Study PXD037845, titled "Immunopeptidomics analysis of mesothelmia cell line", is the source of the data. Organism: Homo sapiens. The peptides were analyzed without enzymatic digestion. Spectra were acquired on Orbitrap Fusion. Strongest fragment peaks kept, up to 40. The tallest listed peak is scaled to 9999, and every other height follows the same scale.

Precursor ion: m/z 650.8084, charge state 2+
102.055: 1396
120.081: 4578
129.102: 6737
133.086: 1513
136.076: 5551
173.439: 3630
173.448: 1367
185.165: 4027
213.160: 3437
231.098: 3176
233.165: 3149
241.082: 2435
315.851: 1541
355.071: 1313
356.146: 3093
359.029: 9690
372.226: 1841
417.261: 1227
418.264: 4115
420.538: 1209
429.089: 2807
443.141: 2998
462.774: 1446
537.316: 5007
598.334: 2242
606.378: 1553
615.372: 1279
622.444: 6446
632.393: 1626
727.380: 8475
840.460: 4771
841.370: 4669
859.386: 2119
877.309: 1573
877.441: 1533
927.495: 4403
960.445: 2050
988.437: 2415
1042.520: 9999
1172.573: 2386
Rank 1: EEDSIERFLY, probability 99%
Modified residues: none; Chemical formula: C58H85N13O21; Matched intensity: 45%; Cleavages seen: 6 of 9; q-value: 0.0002; Protein match: Condensin-2 complex subunit G2 (NCAPG2, Q86XI2); Species: Homo sapiens
What each peak is: y8 = 1042.52, y5 = 727.38, immonium Y = 136.08, y6 = 840.46, b7-H2O = 841.37, immonium F = 120.08, y7 = 927.50, a2 = 231.10, b4-H2O = 443.14, b2-H2O = 241.08, b8-H2O = 988.44, y4 = 598.33, b7 = 859.39, a1 = 102.06, internal RFL = 417.26